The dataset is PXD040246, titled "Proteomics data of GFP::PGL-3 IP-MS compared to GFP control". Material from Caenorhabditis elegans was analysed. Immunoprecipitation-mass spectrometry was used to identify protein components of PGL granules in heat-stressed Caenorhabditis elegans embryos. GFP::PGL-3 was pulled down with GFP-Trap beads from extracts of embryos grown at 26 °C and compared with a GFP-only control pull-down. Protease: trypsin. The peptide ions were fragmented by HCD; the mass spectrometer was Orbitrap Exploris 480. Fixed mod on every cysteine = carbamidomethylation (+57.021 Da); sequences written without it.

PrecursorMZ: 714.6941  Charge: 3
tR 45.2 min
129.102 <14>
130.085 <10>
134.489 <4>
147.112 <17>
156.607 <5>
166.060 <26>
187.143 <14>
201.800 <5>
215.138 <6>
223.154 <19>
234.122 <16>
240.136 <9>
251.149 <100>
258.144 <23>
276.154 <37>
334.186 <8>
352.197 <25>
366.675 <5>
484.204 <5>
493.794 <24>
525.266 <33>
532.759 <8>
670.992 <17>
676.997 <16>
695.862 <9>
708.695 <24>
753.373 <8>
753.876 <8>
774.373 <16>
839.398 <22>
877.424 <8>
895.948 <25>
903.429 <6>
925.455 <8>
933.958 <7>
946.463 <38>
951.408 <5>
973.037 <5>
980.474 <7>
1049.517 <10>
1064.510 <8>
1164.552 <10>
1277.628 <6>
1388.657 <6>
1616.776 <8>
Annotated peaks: y1+ +K at 147.112, y2+ +E at 276.154, y8+ at 1049.517, y8++ at 525.266, y9+ +D at 1164.552, y10+ +L at 1277.628, y11++ +L at 695.862, y12++ +D at 753.373, y14++ +GD at 839.398, y15++ +L at 895.948, y16++ +T at 946.463, y17+++ +H at 676.997, b2+ +LH at 251.149, b3+ +T at 352.197, b16++ at 933.958, y1-H2O+ at 129.102, y1-NH3+ at 130.085, y2-H2O+ at 258.144, b3-H2O+ at 334.186, b16-NH3++ at 925.455, a2+ at 223.154, prec-H2O+++ at 708.695, int. TL-CO at 187.143, int. TL at 215.138, y12++ isotope at 753.876
Best hit: LHTLGDDLLDYRPEIDEK (99%)
Elemental formula: C94H148N24O33
Cleavages seen: 11 of 17
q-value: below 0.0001
From protein: Laminin subunit beta-1 (lam-1, O44565)
Protein positions: 244-261
Residues the ladder does not order: G5-D6, Y11-D16